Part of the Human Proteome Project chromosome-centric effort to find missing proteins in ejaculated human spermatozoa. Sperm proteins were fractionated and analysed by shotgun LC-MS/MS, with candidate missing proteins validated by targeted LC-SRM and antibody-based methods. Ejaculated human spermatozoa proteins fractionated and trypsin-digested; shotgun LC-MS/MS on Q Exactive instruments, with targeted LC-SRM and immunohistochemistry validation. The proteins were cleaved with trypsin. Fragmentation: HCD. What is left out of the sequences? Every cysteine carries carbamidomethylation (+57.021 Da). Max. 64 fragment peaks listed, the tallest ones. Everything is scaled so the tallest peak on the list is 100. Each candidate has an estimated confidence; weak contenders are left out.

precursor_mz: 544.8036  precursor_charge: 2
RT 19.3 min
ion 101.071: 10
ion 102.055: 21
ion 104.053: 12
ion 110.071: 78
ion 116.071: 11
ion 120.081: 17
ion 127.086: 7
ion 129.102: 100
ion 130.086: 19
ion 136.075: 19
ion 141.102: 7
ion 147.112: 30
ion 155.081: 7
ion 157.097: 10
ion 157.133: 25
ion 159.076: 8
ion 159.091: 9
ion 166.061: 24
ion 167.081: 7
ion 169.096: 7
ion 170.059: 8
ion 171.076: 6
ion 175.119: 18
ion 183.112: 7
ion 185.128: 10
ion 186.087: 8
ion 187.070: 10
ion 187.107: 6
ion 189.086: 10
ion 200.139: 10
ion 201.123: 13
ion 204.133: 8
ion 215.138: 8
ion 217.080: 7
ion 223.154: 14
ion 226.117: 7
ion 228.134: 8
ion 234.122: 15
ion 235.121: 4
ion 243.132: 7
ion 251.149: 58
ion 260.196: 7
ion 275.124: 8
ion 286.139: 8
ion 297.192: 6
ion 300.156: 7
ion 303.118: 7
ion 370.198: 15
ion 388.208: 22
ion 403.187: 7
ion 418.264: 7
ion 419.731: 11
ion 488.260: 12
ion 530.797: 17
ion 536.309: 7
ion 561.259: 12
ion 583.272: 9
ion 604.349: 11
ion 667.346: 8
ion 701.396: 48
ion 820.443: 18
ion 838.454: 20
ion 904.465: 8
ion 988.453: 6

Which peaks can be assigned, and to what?
y1-H2O (129.102); Imm-H (110.071); b2 (251.149); y6 (701.396); y1 (147.112); b3 (388.208); y7 (838.454); y1-NH3 (130.086); y7-H2O (820.443); b3-H2O (370.198); a2 (223.154); y4-NH3 2+ (201.123); y8 2+ (488.260); y7 2+ (419.731); y5 (604.349); Imm-W (159.091); int. TI (215.138); int. HH (275.124); int. GT (159.076); y4 (418.264); b4 2+ (243.132); y2 (260.196)

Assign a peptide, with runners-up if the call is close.
IHHPWGTIK, 99%

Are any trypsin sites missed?
Zero missed sites.

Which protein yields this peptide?
E3 ubiquitin-protein ligase TRIM36 (TRIM36, Q9NQ86), residues 185 to 193.

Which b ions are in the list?
b2, b3 and b4.

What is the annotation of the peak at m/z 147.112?
For m/z 147.112, the assignment is y1: the last residue (K), charge 1+.